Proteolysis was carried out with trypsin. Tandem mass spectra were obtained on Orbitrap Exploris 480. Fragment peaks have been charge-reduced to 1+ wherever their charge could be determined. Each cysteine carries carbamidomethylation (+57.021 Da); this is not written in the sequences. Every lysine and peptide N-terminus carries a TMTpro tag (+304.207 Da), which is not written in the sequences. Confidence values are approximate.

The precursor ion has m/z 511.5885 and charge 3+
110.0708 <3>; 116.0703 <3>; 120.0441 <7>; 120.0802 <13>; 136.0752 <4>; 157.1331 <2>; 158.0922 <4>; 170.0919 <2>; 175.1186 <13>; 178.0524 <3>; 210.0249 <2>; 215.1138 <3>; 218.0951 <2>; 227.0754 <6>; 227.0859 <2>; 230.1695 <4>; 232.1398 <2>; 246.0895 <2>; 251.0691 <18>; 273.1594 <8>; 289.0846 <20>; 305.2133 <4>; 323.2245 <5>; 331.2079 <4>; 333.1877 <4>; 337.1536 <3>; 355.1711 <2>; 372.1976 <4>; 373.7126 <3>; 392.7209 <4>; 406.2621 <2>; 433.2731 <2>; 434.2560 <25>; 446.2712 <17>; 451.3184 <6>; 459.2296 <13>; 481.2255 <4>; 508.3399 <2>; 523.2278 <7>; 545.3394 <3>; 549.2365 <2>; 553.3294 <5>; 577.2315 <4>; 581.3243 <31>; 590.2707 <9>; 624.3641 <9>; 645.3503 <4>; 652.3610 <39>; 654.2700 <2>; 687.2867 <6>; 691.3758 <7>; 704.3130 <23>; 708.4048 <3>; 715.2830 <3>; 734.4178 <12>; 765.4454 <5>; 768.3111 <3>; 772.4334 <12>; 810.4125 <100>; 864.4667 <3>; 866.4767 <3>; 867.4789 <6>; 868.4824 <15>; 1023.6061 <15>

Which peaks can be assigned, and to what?
immonium F at 120.0802, y1-NH3 at 158.0922, y1 at 175.1186, whole tag at 305.2133, y3-CH4SO at 372.1976, a1 at 406.2621, b1 at 434.2560, y4-CH4SO at 459.2296, y4 at 523.2278, a2 at 553.3294, b2 at 581.3243, y5-CH4SO at 590.2707, a3 at 624.3641, b3 at 652.3610, y5 at 654.2700, y6-CH4SO at 704.3130, b4 at 765.4454, y6 at 768.3111

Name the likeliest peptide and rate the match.
EFAINMSNM[Oxidation]R (90%); alternatively EFAINM[Oxidation]SNMR (10%)